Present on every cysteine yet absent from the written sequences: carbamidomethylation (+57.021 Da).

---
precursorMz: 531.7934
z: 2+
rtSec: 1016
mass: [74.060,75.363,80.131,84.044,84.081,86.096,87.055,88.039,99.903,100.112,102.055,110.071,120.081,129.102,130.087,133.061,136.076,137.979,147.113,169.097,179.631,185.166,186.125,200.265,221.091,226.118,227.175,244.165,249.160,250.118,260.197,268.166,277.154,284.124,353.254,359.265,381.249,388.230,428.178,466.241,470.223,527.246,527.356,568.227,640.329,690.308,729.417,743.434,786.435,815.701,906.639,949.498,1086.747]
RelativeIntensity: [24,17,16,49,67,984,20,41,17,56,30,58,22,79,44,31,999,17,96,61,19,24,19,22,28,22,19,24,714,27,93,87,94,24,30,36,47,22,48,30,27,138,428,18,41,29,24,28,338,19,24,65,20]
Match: LYGSDPAVIK, 99%
PTMs: none
Elemental formula: C49H79N11O15
Calculated mass: 1061.5757 Da
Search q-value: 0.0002
Measured neutral mass: 1061.572 Da
Order not fixed by the main ion series: S4-D5, P6-A7
Fragment matches: imm K-NH3 84.08; imm L/I 86.10; imm D 88.04; y1-H2O 129.10; y1-NH3 130.09; imm Y 136.08; y1 147.11; int. PA 169.10; int. YG 221.09; a2 249.16; y2 260.20; int. PAV 268.17; b2 277.15; int. DPA 284.12; y3 359.27; int. PAVI 381.25; y5 527.36; y7 729.42; y8 786.44; y9 949.50

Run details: Experimental condition: organism: Arabidopsis thaliana; strain: Columbia; material: native 2D gel piece of submerged culture medium; genotype: wild type; medium: B5 liquid medium with 1% sucrose; extract: in-gel Lys-C/trypsin digest. The digestion used trypsin. MS/MS on Q Exactive, fragmentation by HCD.